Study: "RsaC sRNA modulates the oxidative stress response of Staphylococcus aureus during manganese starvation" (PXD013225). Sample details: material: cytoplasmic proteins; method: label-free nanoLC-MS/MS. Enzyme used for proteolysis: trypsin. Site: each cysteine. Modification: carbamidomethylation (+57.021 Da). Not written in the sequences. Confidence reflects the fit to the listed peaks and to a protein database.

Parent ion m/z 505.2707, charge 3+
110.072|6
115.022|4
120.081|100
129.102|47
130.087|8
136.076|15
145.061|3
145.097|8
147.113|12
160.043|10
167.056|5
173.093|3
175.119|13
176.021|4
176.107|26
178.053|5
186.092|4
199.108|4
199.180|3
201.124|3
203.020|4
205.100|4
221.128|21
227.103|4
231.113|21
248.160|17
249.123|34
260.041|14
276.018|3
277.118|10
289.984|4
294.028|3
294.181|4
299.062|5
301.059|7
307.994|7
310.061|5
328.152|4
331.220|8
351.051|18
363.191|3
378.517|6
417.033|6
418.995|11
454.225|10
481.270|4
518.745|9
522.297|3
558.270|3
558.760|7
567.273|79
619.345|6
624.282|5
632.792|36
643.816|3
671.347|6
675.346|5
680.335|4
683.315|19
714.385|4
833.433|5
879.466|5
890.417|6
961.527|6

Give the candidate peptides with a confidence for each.
FEYIKNDLKDTK (prob. 99%)

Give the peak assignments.
imm(F)	120.081
y1-H2O	129.102
a2	249.123
y2	248.160
imm(Y)	136.076
y1	147.113
b2	277.118
y1-NH3	130.087
y10^2+	619.345
y8	961.527
y7	833.433
b11-H2O^2+	675.346
y8^2+	481.270
y3-H2O^2+	173.093
y3	363.191

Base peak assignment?
The peak at m/z 120.081 is assigned to imm(F), which represents the immonium ion of phenylalanine.